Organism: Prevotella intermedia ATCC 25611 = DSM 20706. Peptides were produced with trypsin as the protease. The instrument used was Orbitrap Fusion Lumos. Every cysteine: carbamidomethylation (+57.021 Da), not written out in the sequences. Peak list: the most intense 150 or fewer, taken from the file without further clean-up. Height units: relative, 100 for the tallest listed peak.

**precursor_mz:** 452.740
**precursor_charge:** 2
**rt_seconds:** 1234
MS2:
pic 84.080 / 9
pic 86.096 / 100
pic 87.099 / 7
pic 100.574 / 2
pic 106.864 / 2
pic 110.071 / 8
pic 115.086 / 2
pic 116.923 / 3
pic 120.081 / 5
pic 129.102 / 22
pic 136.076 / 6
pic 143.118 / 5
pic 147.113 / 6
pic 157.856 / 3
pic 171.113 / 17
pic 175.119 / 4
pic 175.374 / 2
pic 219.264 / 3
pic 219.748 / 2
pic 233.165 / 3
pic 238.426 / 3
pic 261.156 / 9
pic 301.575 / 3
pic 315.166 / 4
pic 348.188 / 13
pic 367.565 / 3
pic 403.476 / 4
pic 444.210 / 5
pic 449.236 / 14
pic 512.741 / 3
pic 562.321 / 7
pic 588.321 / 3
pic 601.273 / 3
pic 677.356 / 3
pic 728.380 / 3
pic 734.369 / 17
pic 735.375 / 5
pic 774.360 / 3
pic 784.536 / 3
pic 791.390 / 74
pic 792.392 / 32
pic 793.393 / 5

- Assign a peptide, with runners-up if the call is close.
  IGGDITSNK (very high)

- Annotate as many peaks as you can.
  84.080 [imm K-NH3] | 86.096 [imm L/I] | 87.099 [imm L/I 13C] | 129.102 [y1-H2O] | 143.118 [a2] | 147.113 [y1] | 171.113 [b2] | 261.156 [y2] | 348.188 [y3] | 449.236 [y4] | 562.321 [y5] | 734.369 [y7] | 735.375 [y7 13C] | 774.360 [y8-NH3] | 791.390 [y8] | 792.392 [y8 13C] | 793.393 [y8 13C2]

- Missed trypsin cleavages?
  None present.

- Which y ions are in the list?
  y1, y2, y3, y4, y5, y7 and y8.

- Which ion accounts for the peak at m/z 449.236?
  The annotation at m/z 449.236 is y4, which stands for the last 4 residues (TSNK), charge 1+.

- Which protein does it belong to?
  Isoprenyl synthetase (CTM50_03070, A0A2D3N9P6), residues 226 to 234 (other genes whose proteins hold it: 12).